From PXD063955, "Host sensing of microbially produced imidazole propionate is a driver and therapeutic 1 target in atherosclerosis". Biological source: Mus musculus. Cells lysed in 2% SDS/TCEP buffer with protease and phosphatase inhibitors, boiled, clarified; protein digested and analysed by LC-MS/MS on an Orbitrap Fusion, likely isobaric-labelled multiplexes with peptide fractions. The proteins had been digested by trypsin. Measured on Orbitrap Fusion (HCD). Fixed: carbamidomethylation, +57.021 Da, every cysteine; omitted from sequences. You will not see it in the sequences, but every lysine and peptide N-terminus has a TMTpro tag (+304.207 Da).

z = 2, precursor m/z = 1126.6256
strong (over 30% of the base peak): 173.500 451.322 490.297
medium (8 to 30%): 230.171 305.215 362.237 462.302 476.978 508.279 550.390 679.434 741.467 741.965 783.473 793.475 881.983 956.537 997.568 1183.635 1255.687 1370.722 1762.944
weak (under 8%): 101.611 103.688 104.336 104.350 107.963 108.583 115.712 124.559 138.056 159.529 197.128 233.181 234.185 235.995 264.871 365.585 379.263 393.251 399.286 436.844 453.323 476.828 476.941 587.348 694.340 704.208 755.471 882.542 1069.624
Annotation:
mz,ion
451.322,y1 +K
550.390,y2 +V
679.434,y3 +E
793.475,y4 +N
956.537,y5 +Y
1069.624,y6 +L
1255.687,y8 +GE
1370.722,y9 +D
1762.944,y13
881.983,y13^2+
362.237,b1 +G
490.297,b2 +Q
587.348,b3 +P
783.473,b5 +PV
882.542,b6 +V
997.568,b7 +D
1183.635,b9 +GE
462.302,a2
755.471,a5
197.128,PV internal
393.251,PPVV internal
508.279,PPVVD internal
305.215,whole tag
Peptide candidates: {"GQPPVVDGELYNEVK": "99%"}
Explained intensity: 59%; Bond coverage: 12 of 14; Protein's organism: Mus musculus; Order not shown by the fragments: P4-V5, G8-E9